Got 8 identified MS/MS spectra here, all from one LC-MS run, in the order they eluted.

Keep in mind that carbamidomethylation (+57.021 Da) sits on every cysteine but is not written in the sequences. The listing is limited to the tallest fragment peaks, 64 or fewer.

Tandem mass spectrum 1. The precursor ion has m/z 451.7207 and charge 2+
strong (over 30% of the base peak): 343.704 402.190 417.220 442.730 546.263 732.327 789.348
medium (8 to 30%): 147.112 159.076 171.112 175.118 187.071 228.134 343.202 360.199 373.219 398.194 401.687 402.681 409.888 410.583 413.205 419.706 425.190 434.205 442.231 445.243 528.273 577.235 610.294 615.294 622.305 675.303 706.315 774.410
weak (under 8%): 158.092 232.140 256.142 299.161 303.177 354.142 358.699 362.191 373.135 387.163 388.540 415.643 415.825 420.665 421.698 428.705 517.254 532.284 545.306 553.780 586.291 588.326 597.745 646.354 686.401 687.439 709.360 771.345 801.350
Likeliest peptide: LGGEEGGAGR
Conf.: confident
Next best: n/a
Monoisotopic mass: 901.4254 Da
From protein: Hsp90 domain-containing protein (TGME49_310430, S8EUY3)
Measured neutral mass: 901.427 Da
Stretches of unproven order: none
Ion assignments: 158.092 [y1-NH3]; 171.112 [b2]; 175.118 [y1]; 228.134 [b3]; 232.140 [y2]; 303.177 [y3]; 360.199 [y4]; 373.135 [internal-GGEE]; 417.220 [y5]; 546.263 [y6]; 675.303 [y7]; 732.327 [y8]; 789.348 [y9]

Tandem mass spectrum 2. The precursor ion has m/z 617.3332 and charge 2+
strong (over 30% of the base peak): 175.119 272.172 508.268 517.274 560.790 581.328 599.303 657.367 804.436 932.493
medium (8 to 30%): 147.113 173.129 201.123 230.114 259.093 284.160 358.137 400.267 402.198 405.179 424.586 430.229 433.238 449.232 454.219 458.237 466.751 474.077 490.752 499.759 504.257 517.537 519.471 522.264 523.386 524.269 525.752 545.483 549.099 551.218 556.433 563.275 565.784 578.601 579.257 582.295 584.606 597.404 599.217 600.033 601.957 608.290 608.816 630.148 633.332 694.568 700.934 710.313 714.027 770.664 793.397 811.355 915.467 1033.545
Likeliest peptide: LSTQFEQKPR
Conf.: confident
Next best: n/a
Monoisotopic mass: 1232.6513 Da
From protein: AP2 domain transcription factor AP2XII-1 (AP2XII1, S8EQW3)
Measured neutral mass: 1232.652 Da
Stretches of unproven order: E6-Q7
Ion assignments: 173.129 [a2]; 175.119 [y1]; 201.123 [b2]; 230.114 [internal-TQ]; 272.172 [y2]; 284.160 [b3-H2O]; 400.267 [y3]; 405.179 [internal-QFE]; 430.229 [b4]; 458.237 [y7-NH3^2]; 466.751 [y7^2]; 508.268 [y8-H2O^2]; 517.274 [y8^2]; 560.790 [y9^2]; 608.816 [parent-NH3^2]; 657.367 [y5]; 804.436 [y6]; 915.467 [y7-NH3]; 932.493 [y7]; 1033.545 [y8]

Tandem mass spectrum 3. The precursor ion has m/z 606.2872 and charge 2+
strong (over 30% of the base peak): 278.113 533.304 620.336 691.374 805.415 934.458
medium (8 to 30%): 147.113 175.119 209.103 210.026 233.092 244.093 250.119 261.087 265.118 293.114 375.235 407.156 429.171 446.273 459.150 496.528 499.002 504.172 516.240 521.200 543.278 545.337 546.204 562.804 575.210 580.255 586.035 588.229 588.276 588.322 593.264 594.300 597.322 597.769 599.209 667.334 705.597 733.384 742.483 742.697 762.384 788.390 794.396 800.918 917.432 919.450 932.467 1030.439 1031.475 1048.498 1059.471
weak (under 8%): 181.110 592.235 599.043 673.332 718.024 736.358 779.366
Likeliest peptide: YNENASSASLR
Conf.: confident
Next best: n/a
Monoisotopic mass: 1210.5578 Da
From protein: valine--tRNA ligase (TGME49_253290, S8FAP5)
Measured neutral mass: 1210.560 Da
Stretches of unproven order: S9-L10
Ion assignments: 175.119 [y1]; 244.093 [internal-NE]; 250.119 [a2]; 261.087 [b2-NH3]; 278.113 [b2]; 375.235 [y3]; 407.156 [b3]; 429.171 [internal-NENA]; 446.273 [y4]; 504.172 [b4-NH3]; 516.240 [y10-NH3^2]; 521.200 [b4]; 533.304 [y5]; 575.210 [b5-NH3]; 592.235 [b5]; 597.769 [parent-NH3^2]; 620.336 [y6]; 691.374 [y7]; 788.390 [y8-NH3]; 805.415 [y8]; 917.432 [y9-NH3]; 934.458 [y9]; 1031.475 [y10-NH3]; 1048.498 [y10]

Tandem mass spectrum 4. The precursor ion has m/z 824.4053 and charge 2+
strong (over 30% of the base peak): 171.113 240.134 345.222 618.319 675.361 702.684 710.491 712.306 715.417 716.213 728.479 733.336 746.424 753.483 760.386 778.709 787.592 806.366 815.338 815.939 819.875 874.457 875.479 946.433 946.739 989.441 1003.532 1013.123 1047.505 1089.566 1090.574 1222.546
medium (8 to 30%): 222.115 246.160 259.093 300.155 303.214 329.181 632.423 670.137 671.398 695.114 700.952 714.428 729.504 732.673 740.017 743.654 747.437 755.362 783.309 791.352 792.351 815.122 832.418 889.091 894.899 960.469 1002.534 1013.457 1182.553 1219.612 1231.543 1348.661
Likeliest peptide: AVEEESGAQNSTVVAR selected as M+1
Conf.: probable
Next best: n/a
Monoisotopic mass: 1645.7907 Da
Measured neutral mass: 1646.796 Da (M+1 peak)
Stretches of unproven order: A1-V2, G7-A8, N10-V13, A15-R16
Ion assignments: 171.113 [b2]; 246.160 [y2]; 300.155 [b3]; 345.222 [y3]; 746.424 [y7]; 874.457 [y8]; 1002.534 [y10]; 1003.532 [y10 M+1]; 1089.566 [y11]; 1090.574 [y11 M+1]

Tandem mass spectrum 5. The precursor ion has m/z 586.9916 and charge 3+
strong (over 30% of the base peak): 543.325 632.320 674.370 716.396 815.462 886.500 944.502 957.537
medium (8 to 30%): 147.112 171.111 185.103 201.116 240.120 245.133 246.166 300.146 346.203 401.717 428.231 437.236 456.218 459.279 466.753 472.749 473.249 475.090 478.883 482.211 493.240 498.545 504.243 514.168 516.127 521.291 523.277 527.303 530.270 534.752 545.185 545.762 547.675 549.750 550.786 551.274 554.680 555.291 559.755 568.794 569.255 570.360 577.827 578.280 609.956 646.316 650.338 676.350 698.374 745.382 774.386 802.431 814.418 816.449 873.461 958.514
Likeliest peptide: GLKPFMQAAVEQNVVK
Conf.: confident
Next best: n/a
Monoisotopic mass: 1757.9498 Da
Measured neutral mass: 1757.953 Da
Stretches of unproven order: G1-L2, K3-F5, E11-V15
Ion assignments: 147.112 [y1]; 171.111 [b2]; 401.717 [b7^2]; 428.231 [b8-H2O^2]; 437.236 [b8^2]; 472.749 [b9^2]; 473.249 [b9^2 M+1]; 543.325 [b5]; 674.370 [b6]; 698.374 [y6-H2O]; 716.396 [y6]; 802.431 [b7]; 815.462 [y7]; 873.461 [b8]; 886.500 [y8]; 944.502 [b9]; 957.537 [y9]

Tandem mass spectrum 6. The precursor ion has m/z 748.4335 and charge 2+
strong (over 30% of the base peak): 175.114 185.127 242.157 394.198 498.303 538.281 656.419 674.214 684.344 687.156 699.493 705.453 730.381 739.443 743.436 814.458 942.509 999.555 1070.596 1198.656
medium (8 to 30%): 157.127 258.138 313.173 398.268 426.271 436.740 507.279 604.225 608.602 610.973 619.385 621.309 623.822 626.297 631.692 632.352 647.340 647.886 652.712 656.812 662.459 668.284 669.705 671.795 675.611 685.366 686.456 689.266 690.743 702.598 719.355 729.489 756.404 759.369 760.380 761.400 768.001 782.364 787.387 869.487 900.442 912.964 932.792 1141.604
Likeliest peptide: ALLGAAGQASSAPLLR
Conf.: probable
Next best: n/a
Monoisotopic mass: 1494.8518 Da
From protein: E3 ubiquitin-protein ligase (TGME49_295658, S8GV32)
Measured neutral mass: 1494.852 Da
Stretches of unproven order: A1-L2, G4-A5, G7-A9, S11-R16
Ion assignments: 185.127 [b2]; 426.271 [b5]; 656.419 [y6]; 743.436 [y7]; 999.555 [y10]; 1070.596 [y11]; 1198.656 [y13]

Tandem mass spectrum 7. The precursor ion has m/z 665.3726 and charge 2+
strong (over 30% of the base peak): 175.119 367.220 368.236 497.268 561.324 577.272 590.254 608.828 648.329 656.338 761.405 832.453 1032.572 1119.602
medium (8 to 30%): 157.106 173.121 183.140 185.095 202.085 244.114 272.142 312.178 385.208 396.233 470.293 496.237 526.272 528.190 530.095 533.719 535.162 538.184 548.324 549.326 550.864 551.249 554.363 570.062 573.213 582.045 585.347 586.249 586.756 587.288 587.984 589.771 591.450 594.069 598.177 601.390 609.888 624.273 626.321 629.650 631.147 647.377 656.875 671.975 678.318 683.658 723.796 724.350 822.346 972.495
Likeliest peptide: LPSSLALSASLDR
Conf.: confident
Next best: n/a
Monoisotopic mass: 1328.7300 Da
From protein: WD domain, G-beta repeat-containing protein (TGME49_315140, A0A125YYT5)
Measured neutral mass: 1328.731 Da
Stretches of unproven order: S8-D12
Ion assignments: 175.119 [y1]; 385.208 [b4]; 608.828 [y12^2]; 648.329 [y6]; 761.405 [y7]; 832.453 [y8]; 1032.572 [y10]; 1119.602 [y11]

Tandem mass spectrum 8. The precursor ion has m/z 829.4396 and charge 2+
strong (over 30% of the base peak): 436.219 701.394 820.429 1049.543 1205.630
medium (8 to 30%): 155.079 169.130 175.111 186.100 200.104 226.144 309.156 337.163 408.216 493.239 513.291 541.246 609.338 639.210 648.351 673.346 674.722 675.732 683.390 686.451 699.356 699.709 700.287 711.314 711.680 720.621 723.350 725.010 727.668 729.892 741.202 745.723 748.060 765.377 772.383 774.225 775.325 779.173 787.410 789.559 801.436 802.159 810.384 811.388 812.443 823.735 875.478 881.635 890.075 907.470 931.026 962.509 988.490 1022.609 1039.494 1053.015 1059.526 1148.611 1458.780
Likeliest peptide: QAGPVGVSSGGLSCLIR
Conf.: probable
Next best: n/a
Monoisotopic mass: 1656.8617 Da
From protein: AP2 domain transcription factor AP2VIIa-6 (AP2VIIA6, S8F2Z9)
Measured neutral mass: 1656.865 Da
Stretches of unproven order: Q1-A2, G3-V5, G10-L12, S13-R17
Ion assignments: 200.104 [b2]; 436.219 [b5-NH3]; 493.239 [b6-NH3]; 609.338 [b7]; 648.351 [y5]; 729.892 [y15^2]; 801.436 [y7-NH3]; 820.429 [parent-H2O^2]; 875.478 [y8]; 962.509 [y9]; 1049.543 [y10]; 1148.611 [y11]; 1205.630 [y12]; 1458.780 [y15]

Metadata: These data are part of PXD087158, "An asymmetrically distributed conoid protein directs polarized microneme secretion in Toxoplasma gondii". In terms of species, the sample is from Toxoplasma gondii ME49. Proximity-labelling proteomics in Toxoplasma gondii to map protein neighbourhoods of the inner conoid. CF5-TurboID samples were compared with cytosolic TurboID controls, and N- and C-terminal ICAT TurboID fusions were compared with matching controls, with two to three biological replicates each. Sample conditions: extract: streptavidin enrichment of biotinylated proteins, in-gel tryptic digest. The sample was digested using trypsin.